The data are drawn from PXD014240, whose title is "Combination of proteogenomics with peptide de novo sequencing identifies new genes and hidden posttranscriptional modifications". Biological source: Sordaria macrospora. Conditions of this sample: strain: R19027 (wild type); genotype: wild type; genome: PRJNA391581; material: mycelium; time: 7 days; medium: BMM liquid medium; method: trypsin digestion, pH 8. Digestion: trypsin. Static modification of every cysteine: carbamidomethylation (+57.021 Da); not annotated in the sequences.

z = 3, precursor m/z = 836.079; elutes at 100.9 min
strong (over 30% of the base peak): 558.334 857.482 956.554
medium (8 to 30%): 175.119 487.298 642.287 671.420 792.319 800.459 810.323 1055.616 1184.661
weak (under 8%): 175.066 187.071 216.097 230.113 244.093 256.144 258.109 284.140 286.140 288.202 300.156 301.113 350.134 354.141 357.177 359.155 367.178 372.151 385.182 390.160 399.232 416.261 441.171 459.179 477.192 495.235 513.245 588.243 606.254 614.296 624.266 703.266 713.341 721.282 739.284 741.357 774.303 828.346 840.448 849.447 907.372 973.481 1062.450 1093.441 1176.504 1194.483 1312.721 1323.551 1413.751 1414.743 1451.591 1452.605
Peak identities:
ion	m/z
y1 +R	175.12
y2 +L	288.20
y3 +Q	416.26
y4 +A	487.30
y5 +A	558.33
y6 +L	671.42
y7 +E	800.46
y8 +G	857.48
y9 +V	956.55
y10 +V	1055.62
y11 +E	1184.66
y12 +Q	1312.72
y13 +T	1413.75
b5	390.16
b6 +S	477.19
b7 +F	624.27
b8 +D	739.28
b9 +A	810.32
b10 +P	907.37
b11 +W	1093.44
b14 +TQE	1451.59
y3-NH3	399.23
y8-NH3	840.45
b3-H2O	244.09
b4-H2O	301.11
b5-H2O	372.15
b6-H2O	459.18
b7-H2O	606.25
b8-H2O	721.28
b9-H2O	792.32
b12-H2O	1176.50
int DA	187.07
int SGA	216.10
int TQ	230.11
int PW-CO	256.14
int QE	258.11
int PW	284.14
int VGE	286.14
int GEL	300.16
int SFD	350.13
int QEV	357.18
int TQE	359.16
int PWTQ	513.25
int PWTQE	642.29
int PWTQEV	741.36
y13 isotope	1414.74
b14 isotope	1452.61
Best candidate: SSSGASFDAPWTQEVVGELAAQLR (confidence 99%)
PTMs: none | Chemical formula: C109H168N30O38 | Calculated monoisotopic mass: 2505.2136 Da | Cleavages seen: 19 of 23 | From protein: TATA-binding protein interacting (TIP20) domain-containing protein (SMACR_07972, A0A8S8ZMD9) | Residues: 754-777 | Measured neutral mass: 2505.215 Da | Specificity: one end was not made by the enzyme | Residues the ladder does not order: S1-A5